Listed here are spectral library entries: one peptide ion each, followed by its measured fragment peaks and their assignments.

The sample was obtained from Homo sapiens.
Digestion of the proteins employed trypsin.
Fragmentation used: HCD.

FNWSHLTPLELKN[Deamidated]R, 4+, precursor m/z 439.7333
(110.071, 76)[immonium H] (120.081, 1000)[immonium F] (129.102, 80) (130.065, 89) (132.080, 20) (159.091, 102)[immonium W] (175.086, 21) (175.118, 219)[y1]
(183.149, 91)[internal PL-CO] (187.144, 29)[internal LT-CO] (201.111, 21)[y3-NH3^2+] (208.072, 21) (209.623, 20)[y3^2+] (211.144, 62)[internal PL] (215.138, 31)[internal LT] (217.096, 151)
(223.154, 34)[internal HL-CO] (225.097, 115)[internal SH] (245.091, 70)[b2-NH3] (251.150, 63)[internal HL] (256.108, 27) (262.118, 61)[b2] (266.165, 196)[y4^2+] (273.135, 71)[internal NW-CO]
(284.101, 39) (290.143, 128)[y2] (301.129, 35)[internal NW] (321.681, 58)[y5-H2O^2+] (338.181, 54)[internal SHL] (340.185, 52)[internal PLE] (352.197, 29)[internal HLT] (387.230, 27)[y6^2+]
(393.168, 21) (407.902, 101)[y10^3+] (410.190, 20) (418.239, 217)[y3] (421.215, 22) (435.755, 230)[y7^2+] (436.913, 34)[y11^3+] (464.265, 21)
(486.278, 82)[y8^2+] (487.272, 29) (493.263, 51) (498.940, 24)[y12^3+] (508.185, 21) (525.606, 22) (531.329, 229)[y4] (531.611, 41)
(533.815, 23)[y9-H2O^2+] (537.286, 23) (542.818, 27)[y9^2+] (608.283, 27) (611.350, 44)[y10^2+] (625.308, 26) (642.355, 89)[y5-H2O] (654.865, 41)[y11^2+]
(660.365, 270)[y5] (704.321, 25) (722.327, 46) (739.353, 22) (773.448, 88)[y6] (870.502, 148)[y7] (971.550, 64)[y8] (1084.638, 42)[y9]
Estimated confidence: very high